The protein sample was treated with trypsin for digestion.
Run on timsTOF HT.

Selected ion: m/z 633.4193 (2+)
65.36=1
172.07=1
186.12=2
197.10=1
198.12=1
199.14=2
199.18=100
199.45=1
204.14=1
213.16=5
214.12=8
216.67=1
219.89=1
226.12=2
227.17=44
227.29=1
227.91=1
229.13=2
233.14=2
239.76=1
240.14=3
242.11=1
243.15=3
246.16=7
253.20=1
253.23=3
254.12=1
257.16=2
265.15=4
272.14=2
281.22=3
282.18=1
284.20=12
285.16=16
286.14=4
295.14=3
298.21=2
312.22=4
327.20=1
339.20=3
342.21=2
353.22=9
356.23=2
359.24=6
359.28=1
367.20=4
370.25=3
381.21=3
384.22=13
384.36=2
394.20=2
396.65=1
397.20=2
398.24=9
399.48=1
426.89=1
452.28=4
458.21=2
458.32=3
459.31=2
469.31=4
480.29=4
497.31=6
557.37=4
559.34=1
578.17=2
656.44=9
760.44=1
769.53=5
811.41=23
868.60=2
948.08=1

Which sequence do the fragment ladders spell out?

The neutral mass calculated from the precursor m/z 633.4193 and charge 2+ is 1264.824 Da.

y ladder (C-terminus first), start = water + proton (19.018):
y2 246.16: +227.14 = a gap consistent with A + R, or L/I + N, or Q + V
y3 359.24: +113.08 = L/I
y5 557.37: +198.13 = maybe V + V
y6 656.44: +99.07 = V
y7 769.53: +113.09 = L/I
y8 868.60: +99.07 = V
How far from the last y ion to MH+? 397.23 = residues not identified by this step

b series, read from the N-terminus, beginning at a proton (1.007):
b2 227.17: +226.16 = maybe L/I + L/I
b3 284.20: +57.03 = G
b4 398.24: +114.04 = N
b5 497.31: +99.07 = V

What the steps support is [226.16 Da]GNVLV[198.13 Da]L[227.14 Da]; they leave the rest open. L stands for leucine or isoleucine, which have the same mass.

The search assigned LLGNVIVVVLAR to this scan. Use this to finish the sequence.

- LL: calculated 226.168, observed 226.16
- VV: calculated 198.137, observed 198.13
- AR: calculated 227.138, observed 227.14
Total: 1264.823 Da calculated, 1264.824 Da from the precursor.

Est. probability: 0.90
Runners-up: LLGNVLVVVLAR, probability 0.10
Peak labels (first sequence): y2 (246.16); y3 (359.24); y5 (557.37); y6 (656.44); y7 (769.53); y8 (868.60); b2 (227.17); b3 (284.20); b4 (398.24); b5 (497.31); y2-NH3 (229.13); y3-NH3 (342.21); b4-NH3 (381.21); b5-NH3 (480.29); a2 (199.18); a5 (469.31); int(GN) (172.07); int(VV) (199.14); int(NV) (214.12); int(LGN) (285.16); int(VVV) (298.21); int(LGNV) (384.22)